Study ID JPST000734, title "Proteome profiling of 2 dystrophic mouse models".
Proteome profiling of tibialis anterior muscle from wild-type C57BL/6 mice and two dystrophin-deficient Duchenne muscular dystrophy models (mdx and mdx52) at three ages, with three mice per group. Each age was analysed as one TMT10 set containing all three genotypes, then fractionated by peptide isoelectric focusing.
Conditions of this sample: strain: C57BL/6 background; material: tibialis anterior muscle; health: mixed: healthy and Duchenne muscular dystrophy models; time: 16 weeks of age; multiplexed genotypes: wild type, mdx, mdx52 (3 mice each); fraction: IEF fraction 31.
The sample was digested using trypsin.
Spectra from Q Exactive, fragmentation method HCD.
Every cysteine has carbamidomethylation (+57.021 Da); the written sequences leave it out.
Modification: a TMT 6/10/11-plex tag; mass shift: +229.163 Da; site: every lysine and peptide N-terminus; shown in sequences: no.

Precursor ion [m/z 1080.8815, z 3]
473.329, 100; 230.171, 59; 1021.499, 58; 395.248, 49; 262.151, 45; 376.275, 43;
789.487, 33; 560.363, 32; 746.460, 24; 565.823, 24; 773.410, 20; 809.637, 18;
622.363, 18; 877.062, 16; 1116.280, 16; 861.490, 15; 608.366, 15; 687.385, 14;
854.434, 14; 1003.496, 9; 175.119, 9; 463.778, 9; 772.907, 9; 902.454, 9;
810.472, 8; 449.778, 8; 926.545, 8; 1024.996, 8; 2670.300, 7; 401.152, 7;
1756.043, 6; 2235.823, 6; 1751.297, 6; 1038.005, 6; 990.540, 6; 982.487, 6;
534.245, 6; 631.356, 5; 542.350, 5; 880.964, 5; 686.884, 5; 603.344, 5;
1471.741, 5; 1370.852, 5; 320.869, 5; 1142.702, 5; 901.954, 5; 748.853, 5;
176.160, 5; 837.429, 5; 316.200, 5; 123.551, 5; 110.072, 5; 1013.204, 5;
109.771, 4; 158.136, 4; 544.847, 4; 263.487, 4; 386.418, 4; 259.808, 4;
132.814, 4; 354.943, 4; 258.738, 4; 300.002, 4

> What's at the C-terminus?
The residue is lysine (K).

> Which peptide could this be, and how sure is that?
- SKDHFGLEGDEESTM[+15.9949]LEDSVSPK - 0.99

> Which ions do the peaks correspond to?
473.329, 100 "y2"; 230.171, 59 "tag ion"; 1021.499, 58 "unassigned"; 395.248, 49 "b3(2+)"; 262.151, 45 "unassigned"; 376.275, 43 "y1";
789.487, 33 "b3"; 560.363, 32 "y3"; 746.460, 24 "y5"; 565.823, 24 "b6(2+)"; 773.410, 20 "unassigned"; 809.637, 18 "unassigned";
622.363, 18 "b7(2+)"; 877.062, 16 "unassigned"; 1116.280, 16 "unassigned"; 861.490, 15 "y6"; 608.366, 15 "unassigned"; 687.385, 14 "unassigned";
854.434, 14 "unassigned"; 1003.496, 9 "unassigned"; 175.119, 9 "unassigned"; 463.778, 9 "b4(2+)"; 772.907, 9 "b10(2+)"; 902.454, 9 "b12(2+) M+1";
810.472, 8 "unassigned"; 449.778, 8 "unassigned"; 926.545, 8 "b4"; 1024.996, 8 "unassigned"; 2670.300, 7 "unassigned"; 401.152, 7 "unassigned";
1756.043, 6 "unassigned"; 2235.823, 6 "unassigned"; 1751.297, 6 "unassigned"; 1038.005, 6 "unassigned"; 990.540, 6 "y7"; 982.487, 6 "unassigned";
534.245, 6 "unassigned"; 631.356, 5 "unassigned"; 542.350, 5 "y3-H2O"; 880.964, 5 "unassigned"; 686.884, 5 "b8(2+)"; 603.344, 5 "unassigned";
1471.741, 5 "unassigned"; 1370.852, 5 "unassigned"; 320.869, 5 "unassigned"; 1142.702, 5 "unassigned"; 901.954, 5 "b12(2+)"; 748.853, 5 "unassigned";
176.160, 5 "unassigned"; 837.429, 5 "b11(2+)"; 316.200, 5 "unassigned"; 123.551, 5 "unassigned"; 110.072, 5 "immonium H"; 1013.204, 5 "unassigned";
109.771, 4 "unassigned"; 158.136, 4 "unassigned"; 544.847, 4 "unassigned"; 263.487, 4 "unassigned"; 386.418, 4 "unassigned"; 259.808, 4 "unassigned";
132.814, 4 "unassigned"; 354.943, 4 "unassigned"; 258.738, 4 "unassigned"; 300.002, 4 "unassigned"